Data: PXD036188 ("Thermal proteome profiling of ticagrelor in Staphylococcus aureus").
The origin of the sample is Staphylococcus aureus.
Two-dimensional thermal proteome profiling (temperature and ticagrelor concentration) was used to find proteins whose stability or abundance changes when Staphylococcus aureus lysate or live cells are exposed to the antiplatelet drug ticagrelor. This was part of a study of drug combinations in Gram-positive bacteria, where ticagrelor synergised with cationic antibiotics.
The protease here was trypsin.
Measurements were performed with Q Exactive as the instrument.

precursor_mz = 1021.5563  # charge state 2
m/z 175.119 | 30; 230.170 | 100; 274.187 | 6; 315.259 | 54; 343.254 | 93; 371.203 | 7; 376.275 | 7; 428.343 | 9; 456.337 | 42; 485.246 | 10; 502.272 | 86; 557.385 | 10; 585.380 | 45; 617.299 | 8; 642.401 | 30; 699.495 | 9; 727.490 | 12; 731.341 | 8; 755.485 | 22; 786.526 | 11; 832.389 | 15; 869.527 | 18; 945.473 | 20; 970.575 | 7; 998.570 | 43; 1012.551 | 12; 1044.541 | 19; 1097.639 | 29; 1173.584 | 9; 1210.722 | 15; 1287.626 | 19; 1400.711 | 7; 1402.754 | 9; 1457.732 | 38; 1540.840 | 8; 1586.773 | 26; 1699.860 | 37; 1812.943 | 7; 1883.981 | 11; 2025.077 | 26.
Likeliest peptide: [+229.1629]-IIEGLNEVLTNDNNVR 99%
Formula: C84[13C]4H149N24[15N]O30
Monoisotopic mass: 2041.1007 Da
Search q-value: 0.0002
Peak annotations: {"y1": 175.119, "y2": 274.187, "y4": 502.272, "y5": 617.299, "y6": 731.341, "y7": 832.389, "y8": 945.473, "y9": 1044.541, "y10": 1173.584, "y11": 1287.626, "y12": 1400.711, "y13": 1457.732, "y14": 1586.773, "y15": 1699.860, "b1": 343.254, "b2": 456.337, "b3": 585.380, "b4": 642.401, "b5": 755.485, "b6": 869.527, "b7": 998.570, "b8": 1097.639, "b9": 1210.722, "b12": 1540.840, "y3-NH3": 371.203, "y4-NH3": 485.246, "a1": 315.259, "a2": 428.343, "a3": 557.385, "a5": 727.490, "a7": 970.575, "precursor-H2O²⁺": 1012.551, "tag ion": 230.170}